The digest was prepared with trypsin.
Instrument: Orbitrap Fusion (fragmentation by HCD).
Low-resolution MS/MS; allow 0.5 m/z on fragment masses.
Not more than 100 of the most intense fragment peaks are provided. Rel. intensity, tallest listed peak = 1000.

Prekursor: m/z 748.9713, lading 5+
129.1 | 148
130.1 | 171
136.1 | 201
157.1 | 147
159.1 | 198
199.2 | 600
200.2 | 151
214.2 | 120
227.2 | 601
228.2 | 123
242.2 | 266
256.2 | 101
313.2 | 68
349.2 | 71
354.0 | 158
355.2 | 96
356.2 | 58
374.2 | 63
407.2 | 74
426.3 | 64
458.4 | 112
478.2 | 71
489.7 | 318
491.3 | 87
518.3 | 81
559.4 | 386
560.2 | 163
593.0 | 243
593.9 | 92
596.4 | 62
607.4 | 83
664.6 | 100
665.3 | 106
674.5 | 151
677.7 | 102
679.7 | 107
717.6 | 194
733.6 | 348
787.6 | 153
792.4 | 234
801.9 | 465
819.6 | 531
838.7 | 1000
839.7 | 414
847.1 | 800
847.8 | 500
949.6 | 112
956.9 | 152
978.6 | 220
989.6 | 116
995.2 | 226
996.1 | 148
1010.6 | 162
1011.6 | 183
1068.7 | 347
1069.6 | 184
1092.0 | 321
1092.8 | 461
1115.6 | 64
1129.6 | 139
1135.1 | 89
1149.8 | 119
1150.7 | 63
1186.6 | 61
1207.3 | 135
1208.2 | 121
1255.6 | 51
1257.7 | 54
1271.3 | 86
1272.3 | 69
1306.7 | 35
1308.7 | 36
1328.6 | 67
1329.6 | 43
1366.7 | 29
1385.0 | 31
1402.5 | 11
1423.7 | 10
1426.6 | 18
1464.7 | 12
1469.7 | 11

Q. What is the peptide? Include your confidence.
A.
  LLIQAGYDVNIKDYDGWTPLHAAAHWGKEEACR	99%

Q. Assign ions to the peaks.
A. 136.1 -> immonium Y, 157.1 -> y1-H2O, 159.1 -> immonium W, 199.2 -> a2, 227.2 -> b2, 349.2 -> y3, 478.2 -> y4, 489.7 -> y8(2+), 596.4 -> b6, 607.4 -> y5, 665.3 -> b12(2+) or y12(2+), 733.6 -> y13(2+), 792.4 -> y7, 838.7 -> y15(2+), 956.9 -> y25(3+), 978.6 -> y8, 995.2 -> y26(3+), 1010.6 -> y18(2+), 1092.0 -> y29(3+), 1115.6 -> y9, 1129.6 -> b20-H2O(2+), 1149.8 -> y20(2+), 1186.6 -> y10, 1207.3 -> y21(2+) or b21(2+), 1257.7 -> y11, 1271.3 -> y22(2+), 1328.6 -> y12, 1329.6 -> y12+i, 1385.0 -> y24(2+)

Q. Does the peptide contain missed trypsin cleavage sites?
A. 2 (after K12 and K28).

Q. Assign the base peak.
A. m/z 838.7 is assigned as y15(2+), that is, the last 15 residues (PLHAAAHWGKEEACR), charge 2+.

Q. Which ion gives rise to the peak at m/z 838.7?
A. m/z 838.7 represents y15(2+), namely the last 15 residues (PLHAAAHWGKEEACR), charge 2+.